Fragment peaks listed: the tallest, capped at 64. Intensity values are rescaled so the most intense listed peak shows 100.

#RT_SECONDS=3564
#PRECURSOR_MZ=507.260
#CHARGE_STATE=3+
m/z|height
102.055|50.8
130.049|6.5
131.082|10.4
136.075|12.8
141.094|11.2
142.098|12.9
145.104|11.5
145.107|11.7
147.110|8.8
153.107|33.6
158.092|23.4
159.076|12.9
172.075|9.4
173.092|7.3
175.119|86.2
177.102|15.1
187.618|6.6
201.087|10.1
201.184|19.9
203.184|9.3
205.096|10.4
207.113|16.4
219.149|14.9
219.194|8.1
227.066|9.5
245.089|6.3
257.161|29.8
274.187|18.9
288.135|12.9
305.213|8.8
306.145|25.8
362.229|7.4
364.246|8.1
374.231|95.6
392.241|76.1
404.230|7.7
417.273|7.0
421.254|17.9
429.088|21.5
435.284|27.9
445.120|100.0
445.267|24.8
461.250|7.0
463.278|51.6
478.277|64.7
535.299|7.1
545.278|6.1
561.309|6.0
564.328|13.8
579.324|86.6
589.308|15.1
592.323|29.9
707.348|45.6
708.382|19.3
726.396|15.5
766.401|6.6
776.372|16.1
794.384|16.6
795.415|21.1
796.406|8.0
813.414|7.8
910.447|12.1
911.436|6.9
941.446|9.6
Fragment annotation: 579.324 y5, 175.119 y1, 392.241 b1, 478.277 y4, 463.278 b2, 102.055 imm E, 707.348 b4, 592.323 b3, 257.161 y2-NH3, 435.284 a2, 306.145 internal-FTG, 445.267 b2-H2O, 158.092 y1-NH3, 795.415 y7-H2O, 708.382 y6-H2O, 274.187 y2, 421.254 y3, 794.384 b5, 776.372 b5-H2O, 726.396 y6, 177.102 internal-GF-CO, 564.328 a3, 159.076 internal-TG, 288.135 internal-FTG-H2O, 910.447 y8-H2O, 205.096 internal-GF, 131.082 internal-TG-CO, 201.087 internal-AE, 941.446 b6, 305.213 cleaved tag, 364.246 a1, 796.406 y7-NH3, 813.414 y7, 404.230 y3-NH3, 173.092 internal-AE-CO, 461.250 y4-NH3, 911.436 y8-NH3, 561.309 y5-H2O
Rank 1: (+304.21)-SAEDSFTGFVR, firm, 99%
Molecular formula: C60[13C]7H102N17[15N]O22
Calculated mass: 1518.7621 Da
Intensity explained: 66%
Order not fixed by the main ion series: none

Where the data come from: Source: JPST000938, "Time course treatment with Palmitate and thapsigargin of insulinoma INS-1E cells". Taxonomy: Rattus rattus. Sample conditions: material: INS-1E insulinoma cells; strain: INS-1E. Protein digestion was performed with trypsin. Measured on LTQ Orbitrap Velos (HCD).